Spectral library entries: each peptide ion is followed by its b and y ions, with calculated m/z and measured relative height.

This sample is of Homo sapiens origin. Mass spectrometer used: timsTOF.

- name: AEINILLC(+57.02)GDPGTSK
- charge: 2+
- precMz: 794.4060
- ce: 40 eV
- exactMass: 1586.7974
        n        MZ    height Annotation
=======================================
        1   234.145        28        y2
        2   314.171        13        b3
        3   335.193        21        y3
        4   392.214        20        y4
        5   428.214        54        b4
        6   489.267       100        y5
        7   541.298        53        b5
        8   604.294        16        y6
        9   654.382        52        b6
       10   661.315        38        y7
       11   767.466        57        b7
       12   821.346        89        y8
       13   927.497        23        b8
       14   934.430        51        y9
       15   984.518         6        b9
       16  1047.514        81       y10
       17  1099.545         9       b10
       18  1160.598        21       y11
       19  1196.598        16       b11
       20  1274.641        14       y12

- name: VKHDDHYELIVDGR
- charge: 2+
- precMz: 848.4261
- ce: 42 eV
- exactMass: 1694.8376
        n        MZ    height Annotation
=======================================
        1   232.140        26        y2
        2   480.257        59        b4
        3   595.283        27        b5
        4   801.446        31        y7
        5   895.406        35        b7
        6   964.510       100        y8
        7  1101.569        10        y9

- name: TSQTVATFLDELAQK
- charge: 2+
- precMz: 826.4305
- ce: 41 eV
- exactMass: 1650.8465
        n        MZ    height Annotation
=======================================
        1   275.171        22        y2
        2   317.146        17        b3
        3   346.208        25        y3
        4   418.193       100        b4
        5   459.293        60        y4
        6   517.262        22        b5
        7   588.299        22        b6
        8   588.335        16        y5
        9   689.346        21        b7
       10   703.362        42        y6
       11   816.446        46        y7
       12   836.415        16        b8
       13   949.499        26        b9
       14   963.515        17        y8
       15  1064.526        33       b10
       16  1064.562        65        y9
       17  1135.599        70       y10
       18  1234.668        34       y11
       19  1335.715         6       y12

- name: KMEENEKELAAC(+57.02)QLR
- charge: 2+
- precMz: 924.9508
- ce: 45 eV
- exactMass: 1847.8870
        n        MZ    height Annotation
=======================================
        1   389.185        63        b3
        2   416.262        49        y3
        3   576.292        36        y4
        4   647.329        73        y5
        5   718.366        40        y6
        6   761.313        65        b6
        7   831.451       100        y7
        8   889.408        89        b7
        9   960.493        56        y8
       10  1088.588        42        y9
       11  1131.535        18        b9
       12  1217.631        36       y10
       13  1331.674        87       y11

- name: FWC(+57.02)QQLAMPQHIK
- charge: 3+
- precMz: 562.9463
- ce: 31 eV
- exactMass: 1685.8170
        n        MZ    height Annotation
=======================================
        1   260.197        69        y2
        2   397.256        71        y3
        3   494.186        43        b3
        4   622.244        28        b4
        5   622.367        68        y5
        6   750.303        87        b5
        7   753.408        53        y6
        8   770.382        61     y12++
        9   824.445       100        y7
       10   863.387        62        b6
       11   934.424        66        b7
       12   937.529        42        y8
       13  1065.587        38        y9

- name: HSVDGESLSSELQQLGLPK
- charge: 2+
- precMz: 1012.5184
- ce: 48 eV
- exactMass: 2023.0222
        n        MZ    height Annotation
=======================================
        1   244.166         7        y2
        2   324.167        43        b3
        3   414.271        14        y4
        4   527.355        86        y5
        5   625.258        45        b6
        6   712.290       100        b7
        7   825.374        64        b8
        8   896.556        73        y8
        9  1112.631        46       y10

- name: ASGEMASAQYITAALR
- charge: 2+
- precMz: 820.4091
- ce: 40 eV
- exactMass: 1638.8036
        n        MZ    height Annotation
=======================================
        1   345.140        28        b4
        2   359.240        27        y3
        3   430.277        21        y4
        4   476.181        90        b5
        5   531.325        71        y5
        6   547.218        84        b6
        7   634.250        46        b7
        8   644.409        46        y6
        9   705.287        32        b8
       10   807.472        80        y7
       11   833.346        36        b9
       12   935.531        86        y8
       13   996.409        63       b10
       14  1006.568        21        y9
       15  1093.600       100       y10
       16  1109.493        12       b11
       17  1164.637        28       y11
       18  1295.678        27       y12

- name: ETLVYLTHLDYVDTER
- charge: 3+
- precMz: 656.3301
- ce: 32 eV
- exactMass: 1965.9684
        n        MZ    height Annotation
=======================================
        1   203.108        13      y3++
        2   231.098        14        b2
        3   304.162         7        y2
        4   344.182        11        b3
        5   405.209        13        y3
        6   443.250        10        b4
        7   479.256        11      b8++
        8   520.236        11        y4
        9   574.273        30      y9++
       10   606.313         6        b5
       11   619.305        15        y5
       12   624.796        35     y10++
       13   681.338        55     y11++
       14   762.870       100     y12++
       15   782.368        15        y6
       16   812.404        43     y13++
       17   868.946        29     y14++
       18   897.395        21        y7
       19   919.470         7     y15++
       20  1010.479        15        y8
       21  1147.538         7        y9
       22  1248.585         6       y10
       23  1361.670         3       y11

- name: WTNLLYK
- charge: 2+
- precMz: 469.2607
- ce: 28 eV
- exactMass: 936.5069
        n        MZ    height Annotation
=======================================
        1   310.176        71        y2
        2   402.177        54        b3
        3   423.260        90        y3
        4   515.261        35        b4
        5   536.344        24        y4
        6   650.387        56        y5
        7   751.435       100        y6
        8   791.409        76        b6